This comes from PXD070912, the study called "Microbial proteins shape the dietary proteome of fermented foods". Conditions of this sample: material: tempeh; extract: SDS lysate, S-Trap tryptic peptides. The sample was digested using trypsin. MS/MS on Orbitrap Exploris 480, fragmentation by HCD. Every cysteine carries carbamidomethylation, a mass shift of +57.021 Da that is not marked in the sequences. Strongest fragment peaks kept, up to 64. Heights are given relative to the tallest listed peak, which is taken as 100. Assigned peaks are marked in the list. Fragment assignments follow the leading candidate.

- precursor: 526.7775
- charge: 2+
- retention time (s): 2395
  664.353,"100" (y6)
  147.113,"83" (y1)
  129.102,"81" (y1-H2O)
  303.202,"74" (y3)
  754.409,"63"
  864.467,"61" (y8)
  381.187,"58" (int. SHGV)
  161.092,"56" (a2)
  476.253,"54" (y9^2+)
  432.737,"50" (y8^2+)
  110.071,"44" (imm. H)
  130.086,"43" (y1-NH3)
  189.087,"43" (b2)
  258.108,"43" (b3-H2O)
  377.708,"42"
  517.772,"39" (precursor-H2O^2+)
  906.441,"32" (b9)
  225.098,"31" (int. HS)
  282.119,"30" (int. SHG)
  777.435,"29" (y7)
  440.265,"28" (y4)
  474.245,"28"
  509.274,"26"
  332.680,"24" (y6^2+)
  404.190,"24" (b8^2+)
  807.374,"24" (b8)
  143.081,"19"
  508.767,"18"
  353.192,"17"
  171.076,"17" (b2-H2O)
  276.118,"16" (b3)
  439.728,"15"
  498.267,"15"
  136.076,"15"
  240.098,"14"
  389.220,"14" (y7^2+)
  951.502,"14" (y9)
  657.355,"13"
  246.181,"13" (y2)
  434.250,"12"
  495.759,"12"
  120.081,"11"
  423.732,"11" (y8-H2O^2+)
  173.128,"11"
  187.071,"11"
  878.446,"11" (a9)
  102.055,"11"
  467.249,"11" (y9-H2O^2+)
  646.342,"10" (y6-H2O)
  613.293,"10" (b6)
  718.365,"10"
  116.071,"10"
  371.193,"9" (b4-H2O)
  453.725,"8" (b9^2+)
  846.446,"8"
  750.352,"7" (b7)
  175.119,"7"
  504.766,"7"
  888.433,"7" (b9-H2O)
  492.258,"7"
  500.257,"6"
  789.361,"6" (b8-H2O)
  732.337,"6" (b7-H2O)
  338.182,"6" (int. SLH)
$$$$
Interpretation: TSSLHSHGVK
Estimated probability: 99%
Also possible: n/a
PTMs: none
Matched intensity: 75%
Cleavages seen: 8 of 9
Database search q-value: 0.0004
Neutral mass: 1051.540 Da